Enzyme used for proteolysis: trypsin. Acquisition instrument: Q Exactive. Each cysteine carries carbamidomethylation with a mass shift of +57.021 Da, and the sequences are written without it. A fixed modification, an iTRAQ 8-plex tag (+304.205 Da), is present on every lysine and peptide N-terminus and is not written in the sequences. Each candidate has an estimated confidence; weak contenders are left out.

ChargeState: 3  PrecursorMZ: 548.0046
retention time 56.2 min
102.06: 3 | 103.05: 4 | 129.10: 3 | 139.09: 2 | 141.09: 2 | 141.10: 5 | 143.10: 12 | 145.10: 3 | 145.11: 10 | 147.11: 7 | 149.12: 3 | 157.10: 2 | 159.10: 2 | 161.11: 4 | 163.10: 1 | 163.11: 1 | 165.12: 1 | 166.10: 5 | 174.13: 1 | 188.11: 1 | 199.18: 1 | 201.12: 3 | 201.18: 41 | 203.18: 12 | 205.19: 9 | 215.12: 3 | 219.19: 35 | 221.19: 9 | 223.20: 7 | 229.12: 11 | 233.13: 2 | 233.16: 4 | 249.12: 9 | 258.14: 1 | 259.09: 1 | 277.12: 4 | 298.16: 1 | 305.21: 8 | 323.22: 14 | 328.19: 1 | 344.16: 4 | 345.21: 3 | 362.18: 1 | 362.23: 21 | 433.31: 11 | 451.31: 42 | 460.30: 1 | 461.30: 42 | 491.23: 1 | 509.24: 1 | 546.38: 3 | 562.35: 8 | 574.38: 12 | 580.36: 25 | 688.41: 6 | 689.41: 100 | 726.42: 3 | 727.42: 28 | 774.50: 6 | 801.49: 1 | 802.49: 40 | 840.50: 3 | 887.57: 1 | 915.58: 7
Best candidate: GVIDLIFEK
Match confidence: 99%
Mods: only the fixed ones | Calculated monoisotopic mass: 1640.9963 Da | Precursor mass error: -2.6 ppm | Matched intensity: 62% | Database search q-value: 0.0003 | Order not fixed by the main ion series: none
Assigned peaks: 451.31: y1 +K, 580.36: y2 +E, 727.42: y3 +F, 840.50: y4 +I, 362.23: b1 +G, 461.30: b2 +V, 574.38: b3 +I, 689.41: b4 +D, 802.49: b5 +L, 915.58: b6 +I, 562.35: y2-H2O, 433.31: a2, 546.38: a3, 774.50: a5, 201.12: internal-ID-CO, 229.12: internal-ID, 249.12: internal-FE-CO, 277.12: internal-FE, 328.19: internal-VID, 102.06: immonium E, 305.21: cleaved tag